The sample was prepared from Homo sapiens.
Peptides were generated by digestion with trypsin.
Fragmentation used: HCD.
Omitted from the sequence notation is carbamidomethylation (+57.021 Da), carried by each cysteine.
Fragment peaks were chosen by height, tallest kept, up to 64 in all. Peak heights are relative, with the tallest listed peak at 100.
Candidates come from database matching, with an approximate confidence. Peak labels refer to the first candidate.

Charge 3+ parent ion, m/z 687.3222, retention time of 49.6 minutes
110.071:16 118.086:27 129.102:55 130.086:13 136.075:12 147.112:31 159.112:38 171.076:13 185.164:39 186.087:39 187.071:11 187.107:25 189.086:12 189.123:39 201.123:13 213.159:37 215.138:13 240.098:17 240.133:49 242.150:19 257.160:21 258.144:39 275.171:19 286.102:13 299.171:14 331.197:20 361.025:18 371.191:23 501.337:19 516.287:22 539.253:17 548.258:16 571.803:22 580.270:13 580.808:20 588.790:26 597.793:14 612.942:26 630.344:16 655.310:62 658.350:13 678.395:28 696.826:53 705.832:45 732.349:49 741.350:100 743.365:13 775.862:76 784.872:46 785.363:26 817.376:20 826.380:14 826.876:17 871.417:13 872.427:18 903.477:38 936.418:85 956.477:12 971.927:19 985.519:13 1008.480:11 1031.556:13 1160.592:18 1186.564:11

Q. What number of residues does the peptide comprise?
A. Residue count: 19.

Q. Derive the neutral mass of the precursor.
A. 2058.945 Da, from (m/z − 1.00728) × 3.

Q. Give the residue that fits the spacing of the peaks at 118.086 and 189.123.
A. Gap of 71.037 observed, consistent with residue mass 71.037 for alanine (A).

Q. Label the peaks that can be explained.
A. [(110.07, "H immonium"), (118.09, "y1"), (159.11, "int(SV-CO)"), (171.08, "int(ST-H2O)"), (187.07, "int(DA)"), (187.11, "int(SV)"), (189.09, "int(ST)"), (189.12, "y2"), (371.19, "int(QEL)"), (539.25, "b9-H2O(2+)"), (548.26, "b9(2+)"), (588.79, "b10-H2O(2+)"), (597.79, "b10(2+)"), (655.31, "b11(2+)"), (696.83, "b12-H2O(2+)"), (705.83, "b12(2+)"), (732.35, "b13-H2O(2+)"), (741.35, "b13(2+)"), (743.37, "b6"), (775.86, "b14-H2O(2+)"), (784.87, "b14(2+)"), (826.38, "b15-H2O(2+)"), (826.88, "b15-NH3(2+)"), (871.42, "b7"), (936.42, "b17(2+)"), (971.93, "b18(2+)"), (1008.48, "b8")]

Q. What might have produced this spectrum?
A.
- SRQELEQHSVDTASTSDAV (high, 99%)

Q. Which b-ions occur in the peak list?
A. b6, b7, b8, b9, b10, b11, b12, b13, b14, b17 and b18.

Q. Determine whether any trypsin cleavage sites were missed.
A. Yes, 1; the enzyme did not cut after R2.